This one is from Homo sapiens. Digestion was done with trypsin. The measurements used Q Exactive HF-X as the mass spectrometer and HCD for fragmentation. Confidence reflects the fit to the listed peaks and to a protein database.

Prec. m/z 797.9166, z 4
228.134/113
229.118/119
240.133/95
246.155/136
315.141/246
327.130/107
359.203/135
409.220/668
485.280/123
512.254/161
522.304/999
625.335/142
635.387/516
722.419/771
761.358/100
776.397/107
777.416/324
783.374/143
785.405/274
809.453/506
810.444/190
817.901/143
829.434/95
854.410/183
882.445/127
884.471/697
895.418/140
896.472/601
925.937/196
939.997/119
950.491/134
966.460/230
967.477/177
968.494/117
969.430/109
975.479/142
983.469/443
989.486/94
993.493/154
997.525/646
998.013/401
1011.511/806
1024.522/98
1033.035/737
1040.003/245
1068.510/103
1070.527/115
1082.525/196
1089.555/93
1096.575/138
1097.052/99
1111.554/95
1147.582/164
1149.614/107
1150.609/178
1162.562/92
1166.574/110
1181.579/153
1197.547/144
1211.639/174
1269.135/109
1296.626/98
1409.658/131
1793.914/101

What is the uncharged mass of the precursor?
Subtract 1.00728 from the m/z and multiply the result by 4: 3187.637 Da.

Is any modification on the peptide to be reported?
None.

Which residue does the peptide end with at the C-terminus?
Arginine, symbol R.

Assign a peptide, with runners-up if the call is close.
VLEKDAEVIVDWRPLDDALDSSSILYAR - 0.99

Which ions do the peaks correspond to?
ion	m/z
int(EV)	229.12
y2	246.16
y3	409.22
y4	522.30
y5	635.39
y6	722.42
b13++	777.42
b7	785.41
y7	809.45
b8	884.47
y8	896.47
b16++	940.00
y9-H2O	993.49
b17++	997.53
y9	1011.51
b18-NH3++	1024.52
b18++	1033.04
b11	1211.64
b23-NH3++	1269.14

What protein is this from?
TBC1 domain family member 15 (TBC1D15, Q8TC07), residues 40 to 67.

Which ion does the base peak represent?
Peak m/z 522.304 -> y4: the last 4 residues (LYAR), charge 1+.

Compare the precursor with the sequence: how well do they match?
The calculated m/z equals 797.9173; accordingly, the error equals -0.9 ppm.

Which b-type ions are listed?
b7, b8, b11, b13, b16, b17 and b18.